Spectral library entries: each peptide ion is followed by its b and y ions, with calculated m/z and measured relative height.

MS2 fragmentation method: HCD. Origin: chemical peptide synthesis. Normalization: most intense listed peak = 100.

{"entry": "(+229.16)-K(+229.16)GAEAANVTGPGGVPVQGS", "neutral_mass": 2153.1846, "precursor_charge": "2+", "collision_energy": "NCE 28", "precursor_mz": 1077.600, "peak_mz": [291.130,390.198,487.251,586.320,587.428,643.341,650.885,679.396,715.487,727.922,756.433,784.943,797.415,834.478,844.529,854.437,883.004,915.566,932.538,955.484,986.604,996.568,1025.078,1100.646,1199.715,1300.763,1357.784,1511.858,1568.880,1667.948], "I": [15,1,93,3,3,1,7,9,1,1,5,37,12,100,4,12,3,3,17,5,5,14,5,6,12,12,8,1,2,16], "ion": ["y3","y4","y5","y6","b1","y7","b9^2","b10^2","b3","b11^2","b12^2","b13^2","y9","b14^2","b4","y10","b15^2","b5","b16^2","y11","b6","b17^2","b18^2","b7","b8","b9","b10","b12","b13","b14"]}

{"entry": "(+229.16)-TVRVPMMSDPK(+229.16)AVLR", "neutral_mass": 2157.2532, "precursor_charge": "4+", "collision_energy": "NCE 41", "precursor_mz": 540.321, "peak_mz": [175.119,288.203,293.697,331.218,343.232,387.271,391.758,430.286,456.813,458.309,522.798,557.843,566.314,567.658,586.387,591.337,623.363,623.828,662.054,688.883,737.410,786.944,912.619,1246.649], "I": [25,2,18,5,1,2,1,6,100,3,3,4,3,8,1,7,6,53,4,5,8,1,2,1], "ion": ["y1","y2","b3^2","b1","b4^2","y3","b5^2","b2","y6^2","y4","b7^2","y8^2","b8^2","b11^3","b3","b12^3","y9^2","b9^2","b14^3","y10^2","y11^2","y12^2","y6","b9"]}

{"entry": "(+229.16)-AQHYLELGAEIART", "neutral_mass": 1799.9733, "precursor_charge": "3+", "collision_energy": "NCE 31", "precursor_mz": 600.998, "peak_mz": [276.167,283.666,301.207,347.204,365.198,415.740,421.740,429.266,460.288,486.261,542.803,566.325,571.314,589.330,606.832,660.367,671.354,717.389,729.388,830.473,842.472,959.516,971.515,1072.600,1235.663], "I": [2,53,2,5,85,1,39,16,8,100,14,62,11,12,4,15,5,66,11,37,2,35,5,22,3], "ion": ["y2","b3^2","b1","y3","b4^2","y8^2","b5^2","b2","y4","b6^2","b7^2","b3","b8^2","y5","b9^2","y6","b10^2","y7","b4","y8","b5","y9","b6","y10","y11"]}

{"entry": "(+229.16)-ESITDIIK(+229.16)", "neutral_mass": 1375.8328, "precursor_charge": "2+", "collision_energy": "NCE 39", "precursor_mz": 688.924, "peak_mz": [359.213,376.276,446.245,489.360,559.329,602.444,660.377,717.471,775.404,818.518,888.488,931.603,1001.572,1018.635], "I": [65,100,52,38,21,42,11,11,89,19,23,4,5,2], "ion": ["b1","y1","b2","y2","b3","y3","b4","y4","b5","y5","b6","y6","b7","y7"]}

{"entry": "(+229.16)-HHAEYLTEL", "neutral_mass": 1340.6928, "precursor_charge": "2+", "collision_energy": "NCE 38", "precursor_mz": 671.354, "peak_mz": [132.102,261.145,352.688,362.192,367.229,434.219,490.761,504.288,541.285,575.325,704.368,867.431,980.515], "I": [3,1,100,2,18,62,6,17,1,11,23,13,4], "ion": ["y1","y2","b4^2","y3","b1","b5^2","b6^2","b2","b7^2","b3","b4","b5","b6"]}

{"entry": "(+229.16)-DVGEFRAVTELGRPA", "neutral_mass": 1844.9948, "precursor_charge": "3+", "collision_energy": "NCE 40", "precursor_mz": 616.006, "peak_mz": [172.108,187.108,343.209,345.197,400.230,444.266,467.253,501.287,502.772,513.314,535.309,552.306,602.830,608.844,630.330,642.357,667.351,673.365,701.875,723.893,743.405,751.410,752.404,777.398,842.473,913.510,1503.800], "I": [10,92,2,45,12,20,22,27,8,38,2,8,8,75,100,15,52,2,8,10,45,45,35,12,22,30,2], "ion": ["y3^2","y2","y3","b1","y4","b2","b6^2","b3","b7^2","y5","y10^2","b8^2","b9^2","y11^2","b4","y6","b10^2","y12^2","y13^2","b11^2","y7","y14^2","b12^2","b5","y8","y9","b12"]}